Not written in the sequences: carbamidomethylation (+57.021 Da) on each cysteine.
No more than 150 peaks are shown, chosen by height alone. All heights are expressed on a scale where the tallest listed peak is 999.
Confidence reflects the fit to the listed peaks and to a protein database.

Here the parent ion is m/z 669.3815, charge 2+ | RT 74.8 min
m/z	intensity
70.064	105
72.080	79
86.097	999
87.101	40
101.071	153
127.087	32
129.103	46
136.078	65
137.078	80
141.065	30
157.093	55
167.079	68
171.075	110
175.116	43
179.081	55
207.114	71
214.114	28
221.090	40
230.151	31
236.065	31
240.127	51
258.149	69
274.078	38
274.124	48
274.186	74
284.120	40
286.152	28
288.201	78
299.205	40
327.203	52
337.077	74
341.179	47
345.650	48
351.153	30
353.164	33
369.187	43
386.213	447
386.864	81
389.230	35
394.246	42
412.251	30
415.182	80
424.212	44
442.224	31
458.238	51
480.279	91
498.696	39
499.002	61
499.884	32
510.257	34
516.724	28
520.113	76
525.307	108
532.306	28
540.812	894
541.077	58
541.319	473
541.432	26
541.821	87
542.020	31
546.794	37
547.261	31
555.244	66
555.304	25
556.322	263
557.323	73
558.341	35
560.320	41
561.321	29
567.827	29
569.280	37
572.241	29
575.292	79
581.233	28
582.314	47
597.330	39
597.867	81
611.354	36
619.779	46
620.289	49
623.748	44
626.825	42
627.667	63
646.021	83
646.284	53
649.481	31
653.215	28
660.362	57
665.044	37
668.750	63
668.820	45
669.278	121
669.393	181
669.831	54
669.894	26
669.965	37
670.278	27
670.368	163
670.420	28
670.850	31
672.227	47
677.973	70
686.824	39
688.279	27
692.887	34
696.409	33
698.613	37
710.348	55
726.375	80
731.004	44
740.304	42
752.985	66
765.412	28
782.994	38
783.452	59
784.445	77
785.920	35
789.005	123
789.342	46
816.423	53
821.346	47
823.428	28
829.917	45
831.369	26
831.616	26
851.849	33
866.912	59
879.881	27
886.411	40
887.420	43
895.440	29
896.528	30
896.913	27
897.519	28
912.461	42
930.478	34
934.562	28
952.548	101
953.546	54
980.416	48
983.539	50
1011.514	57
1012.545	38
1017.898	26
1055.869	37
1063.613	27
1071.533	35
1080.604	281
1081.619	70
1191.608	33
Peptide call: SGIPSLNIGIPNR, 90%
Modified residues: none | Calculated mass: 1336.7463 Da | From protein: Endoglucanase (celM, I3R887) | Neutral mass: 1336.748 Da | Order taken from the database: S1-I3, P4-S5, N7-I8, G9-I10, P11-N12
Marked peaks:
* 175.116 = y1
* 386.213 = y3
* 556.322 = y5
* 783.452 = y7
* 896.528 = y8
* 1080.604 = y10
* 540.812 = y10²⁺
* 258.149 = b3
* 442.224 = b5
* 555.304 = b6
* 952.548 = b10
* 369.187 = y3-NH3
* 532.306 = y10-NH3²⁺
* 424.212 = b5-H2O
* 765.412 = b8-NH3
* 230.151 = a3
* 525.307 = int PSLNI
* 70.064 = Imm-P
* 86.097 = Imm-L/I
* 87.101 = Imm-L/I+i
* 541.319 = y10²⁺+i
* 541.821 = y10²⁺+2i
* 557.323 = y5+i
* 953.546 = b10+i

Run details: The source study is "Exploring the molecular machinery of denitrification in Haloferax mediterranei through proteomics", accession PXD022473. Sample origin: Haloferax mediterranei ATCC 33500. Recorded for this sample: strain: R-4 (ATCC 33500); material: membrane fraction (detergent micelles); genotype: wild type; treatment: anaerobic with 50 mM nitrate (denitrifying); time: 6 days anaerobic incubation; medium: 20% salt water with 0.5% yeast extract; extract: Triton X-100 solubilised membrane proteins; method: reversed-phase peptide LC, positive ESI QTOF, Auto MS/MS. Protease: trypsin. Spectra were acquired by CID fragmentation.